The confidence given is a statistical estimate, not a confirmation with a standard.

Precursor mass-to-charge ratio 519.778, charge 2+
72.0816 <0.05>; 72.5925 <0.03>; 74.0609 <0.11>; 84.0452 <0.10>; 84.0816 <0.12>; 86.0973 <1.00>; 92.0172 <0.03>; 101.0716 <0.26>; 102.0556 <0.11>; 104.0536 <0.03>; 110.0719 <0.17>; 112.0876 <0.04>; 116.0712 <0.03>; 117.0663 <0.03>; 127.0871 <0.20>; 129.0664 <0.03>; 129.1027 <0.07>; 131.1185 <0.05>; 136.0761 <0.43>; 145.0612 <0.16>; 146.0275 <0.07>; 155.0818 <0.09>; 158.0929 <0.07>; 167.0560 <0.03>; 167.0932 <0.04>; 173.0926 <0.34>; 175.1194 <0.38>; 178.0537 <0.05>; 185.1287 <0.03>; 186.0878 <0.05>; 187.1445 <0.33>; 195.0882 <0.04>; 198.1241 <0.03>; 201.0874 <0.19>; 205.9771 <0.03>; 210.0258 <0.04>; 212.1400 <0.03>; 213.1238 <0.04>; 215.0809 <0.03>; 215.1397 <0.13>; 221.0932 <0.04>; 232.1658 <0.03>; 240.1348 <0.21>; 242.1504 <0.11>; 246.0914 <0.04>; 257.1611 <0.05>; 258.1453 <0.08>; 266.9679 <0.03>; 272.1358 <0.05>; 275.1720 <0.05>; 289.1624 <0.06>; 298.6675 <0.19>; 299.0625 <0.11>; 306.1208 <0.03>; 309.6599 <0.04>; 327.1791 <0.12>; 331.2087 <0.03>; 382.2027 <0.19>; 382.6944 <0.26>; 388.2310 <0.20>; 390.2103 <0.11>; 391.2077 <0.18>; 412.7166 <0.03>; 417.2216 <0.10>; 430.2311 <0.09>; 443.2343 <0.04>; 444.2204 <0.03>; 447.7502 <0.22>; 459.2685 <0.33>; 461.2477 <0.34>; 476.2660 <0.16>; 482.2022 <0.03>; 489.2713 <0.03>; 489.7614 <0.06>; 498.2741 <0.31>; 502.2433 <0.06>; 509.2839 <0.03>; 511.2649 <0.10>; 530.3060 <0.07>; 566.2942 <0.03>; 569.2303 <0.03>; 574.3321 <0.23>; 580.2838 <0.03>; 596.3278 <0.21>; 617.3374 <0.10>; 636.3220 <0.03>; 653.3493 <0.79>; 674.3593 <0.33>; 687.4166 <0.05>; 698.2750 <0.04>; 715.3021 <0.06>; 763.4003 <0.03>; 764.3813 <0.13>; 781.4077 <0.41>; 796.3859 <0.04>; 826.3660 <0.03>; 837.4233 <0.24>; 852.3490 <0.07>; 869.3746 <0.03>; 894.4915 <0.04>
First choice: [+43.0058]-TLQGHAGGVR - highly likely, 90%
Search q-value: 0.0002
Protein match: Uncharacterized protein (NITINOP_3307, A0A0S4KV49)
Residues: 326-335
Protein's organism: Candidatus Nitrospira
Assigned peaks: y1 = 175.12, y3 = 331.21, y4 = 388.23, y5 = 459.27, y6 = 596.33, y6^2 = 298.67, y7 = 653.35, y7^2 = 327.18, y8 = 781.41, y8^2 = 391.21, y9 = 894.49, y9^2 = 447.75, b1 = 145.06, b2 = 258.15, b5 = 580.28, y1-NH3 = 158.09, y2-NH3 = 257.16, y7-NH3 = 636.32, y8-NH3 = 764.38, y8-NH3^2 = 382.69, b2-H2O = 240.13, a1 = 117.07, precursor-NH3^2 = 511.26, AG internal = 129.07, GH-CO internal = 167.09, QG internal = 186.09, GH internal = 195.09, LQ internal = 242.15, imm(V) = 72.08, imm(T) = 74.06, imm(Q-NH3) = 84.05, imm(L/I) = 86.10, imm(Q) = 101.07, imm(H) = 110.07, imm(R-NH3) = 112.09

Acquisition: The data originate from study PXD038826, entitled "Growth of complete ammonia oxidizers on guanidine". The sample was sourced from Candidatus Nitrospira inopinata. Proteomics of the comammox bacterium Nitrospira inopinata grown on guanidine or ammonium as sole substrate. The design compares protein expression between the two substrate treatments, with replicate cultures. Enzyme: trypsin. Data were collected with HCD fragmentation on Q Exactive HF.